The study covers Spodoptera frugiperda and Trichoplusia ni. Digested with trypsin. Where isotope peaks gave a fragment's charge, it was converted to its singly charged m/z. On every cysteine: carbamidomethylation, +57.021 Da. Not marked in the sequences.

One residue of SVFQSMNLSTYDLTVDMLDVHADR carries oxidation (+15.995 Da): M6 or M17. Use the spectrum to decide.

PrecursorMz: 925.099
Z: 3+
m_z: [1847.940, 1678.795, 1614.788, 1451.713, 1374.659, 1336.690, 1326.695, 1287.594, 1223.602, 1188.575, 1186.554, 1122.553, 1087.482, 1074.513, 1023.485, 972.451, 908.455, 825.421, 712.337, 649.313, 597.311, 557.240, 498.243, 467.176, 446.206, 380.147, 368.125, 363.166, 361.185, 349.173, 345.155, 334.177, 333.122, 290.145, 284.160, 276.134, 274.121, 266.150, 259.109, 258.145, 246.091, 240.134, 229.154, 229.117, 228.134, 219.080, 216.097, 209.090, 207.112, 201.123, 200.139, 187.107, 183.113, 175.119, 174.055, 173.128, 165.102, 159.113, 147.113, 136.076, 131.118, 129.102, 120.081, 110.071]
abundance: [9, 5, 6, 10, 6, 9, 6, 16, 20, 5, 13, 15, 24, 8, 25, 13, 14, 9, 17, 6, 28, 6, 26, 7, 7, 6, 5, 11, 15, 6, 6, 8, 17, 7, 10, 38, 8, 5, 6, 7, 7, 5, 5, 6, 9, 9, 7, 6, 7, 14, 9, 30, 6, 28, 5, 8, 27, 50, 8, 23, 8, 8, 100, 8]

Fits M17, not M6: y8 at 972.451, y9 at 1087.482 and y11 at 1287.594. Site: M17. Peptide: SVFQSMNLSTYDLTVDM[+15.9949]LDVHADR.

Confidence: 99%
Interpreted peaks:
mz,ion
110.071,immonium H
120.081,immonium F
136.076,immonium Y
159.113,a2
173.128,internal LS-28
175.119,y1
183.113,internal LS-18
187.107,b2
200.139,internal NL-28
201.123,internal LS
216.097,internal QS
219.080,internal SM
228.134,internal NL
229.117,internal DL
246.091,internal MN
276.134,internal FQ
290.145,y2
333.122,internal SMN
334.177,b3
345.155,internal FQS-18
361.185,y3
363.166,internal FQS
380.147,internal TYD
446.206,internal SMNL
467.176,internal STYD
498.243,y4
597.311,y5
712.337,y6
825.421,y7
908.455,y8-64
972.451,y8
1023.485,y9-64
1087.482,y9
1122.553,y10-64
1186.554,y10
1223.602,y11-64
1287.594,y11
1336.690,y12-64
1451.713,y13-64